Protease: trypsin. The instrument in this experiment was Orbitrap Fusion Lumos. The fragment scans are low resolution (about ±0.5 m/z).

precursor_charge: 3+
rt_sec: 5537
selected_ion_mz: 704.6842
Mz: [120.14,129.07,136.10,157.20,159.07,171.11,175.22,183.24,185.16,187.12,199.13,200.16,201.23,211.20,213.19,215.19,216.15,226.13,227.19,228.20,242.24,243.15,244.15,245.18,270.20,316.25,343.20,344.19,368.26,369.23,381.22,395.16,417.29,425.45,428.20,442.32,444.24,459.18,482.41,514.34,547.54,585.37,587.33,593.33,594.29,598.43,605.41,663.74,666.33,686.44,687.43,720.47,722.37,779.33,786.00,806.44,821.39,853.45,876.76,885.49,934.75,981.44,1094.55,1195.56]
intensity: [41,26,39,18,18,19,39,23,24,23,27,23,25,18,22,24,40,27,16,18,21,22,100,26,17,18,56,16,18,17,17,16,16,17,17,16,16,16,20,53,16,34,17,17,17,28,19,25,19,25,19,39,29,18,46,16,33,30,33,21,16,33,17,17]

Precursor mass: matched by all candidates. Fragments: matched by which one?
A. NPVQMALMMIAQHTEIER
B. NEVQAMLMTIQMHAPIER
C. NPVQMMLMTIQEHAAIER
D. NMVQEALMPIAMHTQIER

Result: B, NEVQAMLMTIQMHAPIER.

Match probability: 99%
Fragment ions: y1 (175.22), a2 (216.15), b2-H2O (226.13), b2 (244.15), b3 (343.20), y3 (417.29), y4 (514.34), y5 (585.37), y10 2+ (598.43), y11 2+ (663.74), y12 2+ (720.47), y6 (722.37), y13 2+ (786.00), y14 2+ (821.39), y7 (853.45), y15 2+ (885.49), y8 (981.44), y9 (1094.55), y10 (1195.56)